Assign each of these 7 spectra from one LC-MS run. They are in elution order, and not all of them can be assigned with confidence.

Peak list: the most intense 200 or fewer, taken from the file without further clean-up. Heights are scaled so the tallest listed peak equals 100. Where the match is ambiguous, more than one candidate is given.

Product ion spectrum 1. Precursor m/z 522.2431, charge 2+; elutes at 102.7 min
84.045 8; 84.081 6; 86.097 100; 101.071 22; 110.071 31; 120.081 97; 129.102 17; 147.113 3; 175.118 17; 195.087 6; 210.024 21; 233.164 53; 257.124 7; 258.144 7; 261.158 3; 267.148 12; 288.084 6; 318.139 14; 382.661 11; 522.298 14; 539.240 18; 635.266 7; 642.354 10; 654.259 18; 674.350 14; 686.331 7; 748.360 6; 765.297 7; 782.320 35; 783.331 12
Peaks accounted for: 175.118 [y(1)+]; 539.240 [y(4)+]; 654.259 [y(5)+]; 782.320 [y(6)+]; 261.158 [b(2)+]; 765.297 [y(6)-NH3+]; 382.661 [y(6)-H2O++]; 233.164 [a(2)+]; 84.045 [immonium Q-NH3]; 86.097 [immonium L/I]; 101.071 [immonium Q]; 120.081 [immonium F]; 783.331 [y(6)+ isotope]
Candidate peptides:
  FLQDGC(+57.02)FR with an M+1 precursor (confidence 0.98)
Calculated mass: 1041.4702 Da | Precursor neutral mass: 1042.472 Da (M+1 peak) | Stretches of unproven order: F1-L2, G5-F7

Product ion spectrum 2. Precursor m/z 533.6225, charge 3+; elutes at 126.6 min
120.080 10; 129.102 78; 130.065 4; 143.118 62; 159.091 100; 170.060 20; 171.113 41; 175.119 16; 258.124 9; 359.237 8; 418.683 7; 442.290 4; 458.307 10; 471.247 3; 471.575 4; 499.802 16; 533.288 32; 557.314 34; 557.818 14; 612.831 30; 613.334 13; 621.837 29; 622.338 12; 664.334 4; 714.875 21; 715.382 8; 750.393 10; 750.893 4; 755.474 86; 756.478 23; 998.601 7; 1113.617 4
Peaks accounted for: 175.119 [y(1)+]; 359.237 [y(3)+]; 458.307 [y(4)+]; 755.474 [y(7)+]; 442.290 [y(8)++]; 998.601 [y(9)+]; 499.802 [y(9)++]; 1113.617 [y(10)+]; 557.314 [y(10)++]; 621.837 [y(11)++]; 714.875 [y(12)++]; 750.393 [y(13)++]; 171.113 [b(2)+]; 612.831 [y(11)-H2O++]; 143.118 [a(2)+]; 258.124 [internal AW]; 159.091 [immonium W]; 557.818 [y(10)++ isotope]; 613.334 [y(11)-H2O++ isotope]; 622.338 [y(11)++ isotope]; 715.382 [y(12)++ isotope]; 750.893 [y(13)++ isotope]; 756.478 [y(7)+ isotope]
Candidate peptides:
  VAWEN(+0.98)DKPTVVALR (confidence 0.99)
Calculated mass: 1597.8464 Da | Precursor neutral mass: 1597.846 Da | Stretches of unproven order: P8-V10, A12-L13

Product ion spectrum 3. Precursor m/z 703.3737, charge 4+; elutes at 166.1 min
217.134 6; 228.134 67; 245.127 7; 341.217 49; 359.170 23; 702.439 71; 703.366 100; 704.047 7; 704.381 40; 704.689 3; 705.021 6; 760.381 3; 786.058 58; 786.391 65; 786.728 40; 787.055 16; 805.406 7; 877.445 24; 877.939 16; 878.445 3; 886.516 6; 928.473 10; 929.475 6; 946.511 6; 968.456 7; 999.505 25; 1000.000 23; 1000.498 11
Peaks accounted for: 760.381 [y(13)++]; 877.445 [y(15)++]; 999.505 [y(17)++]; 786.058 [y(20)+++]; 228.134 [b(2)+]; 341.217 [b(3)+]; 217.134 [internal PF-CO]; 245.127 [internal PF]; 359.170 [internal PFN]; 786.391 [y(20)+++ isotope]; 786.728 [y(20)+++ 2nd isotope]; 877.939 [y(15)++ isotope]; 878.445 [y(15)++ 2nd isotope]; 1000.000 [y(17)++ isotope]; 1000.498 [y(17)++ 2nd isotope]
Candidate peptides:
  INLIPFNPFPHSGYERPSNNAIRR with an M+1 precursor (confidence 0.90)
Calculated mass: 2808.4572 Da | Precursor neutral mass: 2809.466 Da (M+1 peak) | Stretches of unproven order: I1-N2, P5-N7, P8-F9, P10-H11, S12-R24

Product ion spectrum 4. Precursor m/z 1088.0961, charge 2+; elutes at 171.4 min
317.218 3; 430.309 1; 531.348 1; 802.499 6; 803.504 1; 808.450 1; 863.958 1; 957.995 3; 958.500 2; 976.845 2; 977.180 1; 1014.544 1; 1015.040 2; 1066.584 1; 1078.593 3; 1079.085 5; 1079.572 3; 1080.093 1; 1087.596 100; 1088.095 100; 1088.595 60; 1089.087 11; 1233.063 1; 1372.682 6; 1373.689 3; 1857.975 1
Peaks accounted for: 317.218 [y(3)+]; 531.348 [y(5)+]; 802.499 [y(8)+]; 808.450 [y(15)++]; 1372.682 [b(12)+]; 1857.975 [b(17)+]; 957.995 [b(18)++]; 1014.544 [b(19)++]; 1078.593 [prec-H2O++]; 1079.085 [prec-NH3++]; 1087.596 [prec++]; 803.504 [y(8)+ isotope]; 958.500 [b(18)++ isotope]; 1015.040 [b(19)++ isotope]; 1088.095 [prec++ isotope]; 1088.595 [prec++ 2nd isotope]; 1373.689 [b(12)+ isotope]
Candidate peptides:
  VKESDRIQVMADGLTTLGIK with an M+1 precursor (confidence 0.90)
Calculated mass: 2173.1777 Da | Precursor neutral mass: 2174.178 Da (M+1 peak) | Stretches of unproven order: V1-D5, R6-D12, G13-T15, T16-L17

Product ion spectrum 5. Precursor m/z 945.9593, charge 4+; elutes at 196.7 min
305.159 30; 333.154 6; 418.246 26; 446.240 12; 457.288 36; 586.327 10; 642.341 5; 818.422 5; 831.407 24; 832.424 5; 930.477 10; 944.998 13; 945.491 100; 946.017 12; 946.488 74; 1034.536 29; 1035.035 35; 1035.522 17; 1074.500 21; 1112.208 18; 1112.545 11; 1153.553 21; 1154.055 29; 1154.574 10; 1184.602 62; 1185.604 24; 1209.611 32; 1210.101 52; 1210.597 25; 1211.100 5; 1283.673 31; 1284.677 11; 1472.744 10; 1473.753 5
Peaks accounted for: 457.288 [y(4)+]; 586.327 [y(5)+]; 1184.602 [y(12)+]; 1283.673 [y(13)+]; 642.341 [y(13)++]; 1034.536 [y(22)++]; 333.154 [b(4)+]; 446.240 [b(5)+]; 305.159 [a(4)+]; 418.246 [a(5)+]; 1035.035 [y(22)++ isotope]; 1185.604 [y(12)+ isotope]; 1284.677 [y(13)+ isotope]
Candidate peptides:
  GAGFLLNDEMDDFSAKPGAANAFGVVGGDANAIEPGKR with an M+2 precursor (confidence 0.55)
Precursor neutral mass: 3779.808 Da (M+2 peak)

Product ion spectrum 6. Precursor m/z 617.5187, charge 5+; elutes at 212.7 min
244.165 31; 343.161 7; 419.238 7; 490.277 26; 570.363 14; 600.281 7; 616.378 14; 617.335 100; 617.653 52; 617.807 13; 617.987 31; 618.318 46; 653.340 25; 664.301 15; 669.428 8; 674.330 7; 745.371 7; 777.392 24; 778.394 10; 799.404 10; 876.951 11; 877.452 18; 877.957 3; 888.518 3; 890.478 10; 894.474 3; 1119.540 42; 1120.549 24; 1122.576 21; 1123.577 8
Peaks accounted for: 419.238 [y(3)+]; 490.277 [y(4)+]; 653.340 [y(5)+]; 894.474 [y(8)+]; 1122.576 [y(10)+]; 876.951 [y(16)++]; 664.301 [b(5)+]; 777.392 [b(6)+]; 890.478 [b(7)+]; 1119.540 [b(9)+]; 877.452 [y(8)-NH3+]; 343.161 [internal LND]; 600.281 [internal PGVSC(+57.02)V]; 778.394 [b(6)+ isotope]; 1120.549 [b(9)+ isotope]; 1123.577 [y(10)+ isotope]
Candidate peptides:
  NRTYELLNDIPGVSC(+57.02)VKPMGALYAFPR with an M+2 precursor (confidence 0.90)
Calculated mass: 3080.5576 Da | Precursor neutral mass: 3082.557 Da (M+2 peak) | Stretches of unproven order: N1-E5, N8-D9, I10-P11, G12-K17, P18-M19, G20-L22, F25-R27

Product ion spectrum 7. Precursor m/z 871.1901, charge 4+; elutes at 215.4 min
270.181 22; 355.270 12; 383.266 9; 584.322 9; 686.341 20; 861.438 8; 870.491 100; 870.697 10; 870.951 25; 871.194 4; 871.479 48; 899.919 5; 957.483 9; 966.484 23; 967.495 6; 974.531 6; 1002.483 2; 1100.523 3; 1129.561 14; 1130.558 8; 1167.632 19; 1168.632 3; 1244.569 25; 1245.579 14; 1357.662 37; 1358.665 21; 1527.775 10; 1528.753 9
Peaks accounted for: 686.341 [y(6)+]; 957.483 [y(9)+]; 1167.632 [y(11)+]; 584.322 [y(11)++]; 899.919 [b(17)++]; 1168.632 [y(11)+ isotope]
Candidate peptides:
  GPC(+57.02)PPAGDNPHHYALTLIATDLPLGTLPEGLDR with an M+3 precursor (confidence 0.55)
Precursor neutral mass: 3480.731 Da (M+3 peak)

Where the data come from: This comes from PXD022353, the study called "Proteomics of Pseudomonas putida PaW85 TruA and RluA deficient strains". The sample originates from Pseudomonas putida KT2440. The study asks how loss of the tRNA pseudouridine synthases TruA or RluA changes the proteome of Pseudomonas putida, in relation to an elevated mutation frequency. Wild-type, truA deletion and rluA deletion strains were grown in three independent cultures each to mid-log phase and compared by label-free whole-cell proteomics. The sample was digested using trypsin. Spectra from LTQ Orbitrap XL.